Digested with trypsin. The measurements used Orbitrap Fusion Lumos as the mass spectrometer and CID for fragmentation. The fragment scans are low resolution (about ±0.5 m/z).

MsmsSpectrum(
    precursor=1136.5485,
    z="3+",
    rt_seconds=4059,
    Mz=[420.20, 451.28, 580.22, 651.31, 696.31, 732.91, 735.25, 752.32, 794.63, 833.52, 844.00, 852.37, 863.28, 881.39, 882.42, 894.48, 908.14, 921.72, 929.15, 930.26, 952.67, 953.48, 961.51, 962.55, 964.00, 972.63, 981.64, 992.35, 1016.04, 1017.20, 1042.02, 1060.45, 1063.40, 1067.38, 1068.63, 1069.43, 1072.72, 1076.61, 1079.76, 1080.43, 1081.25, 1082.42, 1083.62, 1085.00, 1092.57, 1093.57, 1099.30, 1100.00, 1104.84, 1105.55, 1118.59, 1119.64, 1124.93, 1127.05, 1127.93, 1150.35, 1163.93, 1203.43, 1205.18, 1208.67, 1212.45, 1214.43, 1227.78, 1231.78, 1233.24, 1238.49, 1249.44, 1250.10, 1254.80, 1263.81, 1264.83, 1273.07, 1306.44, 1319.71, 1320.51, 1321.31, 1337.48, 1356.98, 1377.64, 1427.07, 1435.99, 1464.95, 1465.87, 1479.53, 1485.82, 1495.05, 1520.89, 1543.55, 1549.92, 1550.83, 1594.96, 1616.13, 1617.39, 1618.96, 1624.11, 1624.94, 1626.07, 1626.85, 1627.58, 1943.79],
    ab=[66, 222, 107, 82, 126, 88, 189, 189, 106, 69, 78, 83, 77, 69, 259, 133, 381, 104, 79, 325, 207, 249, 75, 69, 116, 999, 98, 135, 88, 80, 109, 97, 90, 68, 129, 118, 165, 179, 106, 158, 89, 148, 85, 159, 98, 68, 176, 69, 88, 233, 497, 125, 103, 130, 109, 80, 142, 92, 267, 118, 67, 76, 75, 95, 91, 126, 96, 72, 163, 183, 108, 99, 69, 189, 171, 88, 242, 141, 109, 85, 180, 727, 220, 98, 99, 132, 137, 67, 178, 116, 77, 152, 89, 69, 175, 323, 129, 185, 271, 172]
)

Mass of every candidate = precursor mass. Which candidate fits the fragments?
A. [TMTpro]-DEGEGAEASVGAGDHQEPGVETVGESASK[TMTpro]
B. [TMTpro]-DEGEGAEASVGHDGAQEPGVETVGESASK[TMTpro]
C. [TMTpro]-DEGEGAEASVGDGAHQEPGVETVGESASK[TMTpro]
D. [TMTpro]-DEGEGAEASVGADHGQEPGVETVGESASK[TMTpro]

Option A.

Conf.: secure, 99%
Marked peaks: b17^2 (972.63); y12 (1464.95); b16^2 (908.14); y15^2 (930.26); b22-18^2 (1205.18); y6 (882.42); y25^2 (1337.48); y1 (451.28); y12+i (1465.87); b4 (735.25); b23^2 (1263.81); b27^2 (1435.99); b20^2 (1099.30); b17 (1943.79); y19^2 (1080.43); y8 (1082.42); b25^2 (1356.98); b7 (992.35); y28^2 (1495.05); y4 (696.31); y22^2 (1208.67); b12 (1377.64); y23^2 (1273.07); b28^2 (1479.53); y7 (981.64); b10 (1249.44); b8 (1063.40); y17^2 (1016.04); y12^2 (732.91); y8+i (1083.62); b9 (1150.35); b15^2 (844.00); b6 (863.28); b22^2 (1214.43); b11 (1306.44); b1 (420.20)